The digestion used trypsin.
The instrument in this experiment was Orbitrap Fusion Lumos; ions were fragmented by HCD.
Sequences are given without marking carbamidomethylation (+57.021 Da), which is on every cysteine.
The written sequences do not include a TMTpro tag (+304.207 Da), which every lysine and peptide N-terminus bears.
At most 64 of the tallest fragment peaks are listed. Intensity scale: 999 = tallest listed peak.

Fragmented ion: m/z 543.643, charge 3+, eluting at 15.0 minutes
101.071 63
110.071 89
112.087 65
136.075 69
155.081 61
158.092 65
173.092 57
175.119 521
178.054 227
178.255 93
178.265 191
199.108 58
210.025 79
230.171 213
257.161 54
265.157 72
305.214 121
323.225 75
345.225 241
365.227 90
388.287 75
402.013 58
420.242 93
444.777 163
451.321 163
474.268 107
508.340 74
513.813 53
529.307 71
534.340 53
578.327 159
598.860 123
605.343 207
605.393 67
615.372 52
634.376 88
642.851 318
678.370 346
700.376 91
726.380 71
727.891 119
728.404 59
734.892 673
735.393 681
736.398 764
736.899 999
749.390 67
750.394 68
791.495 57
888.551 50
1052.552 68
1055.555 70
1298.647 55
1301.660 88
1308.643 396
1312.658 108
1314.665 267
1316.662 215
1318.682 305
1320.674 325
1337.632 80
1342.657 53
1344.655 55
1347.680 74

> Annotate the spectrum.
y1 175.119
y3 345.225
y4 474.268
y8^2+ 605.343
b1 420.242
b4^2+ 513.813
b5^2+ 578.327
b6^2+ 642.851
b7^2+ 678.370
y1-17 158.092
y2-17 257.161
immonium R-17 112.087
cleaved tag 305.214

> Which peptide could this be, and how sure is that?
DKSSEEAVR
How sure: 99%

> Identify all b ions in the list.
b1, b4, b5, b6 and b7.

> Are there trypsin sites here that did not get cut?
1; cleavage was missed after K2.

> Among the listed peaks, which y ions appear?
y1, y3, y4 and y8.

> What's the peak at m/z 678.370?
What appears at m/z 678.370 is b7^2+, namely the first 7 residues (DKSSEEA), charge 2+.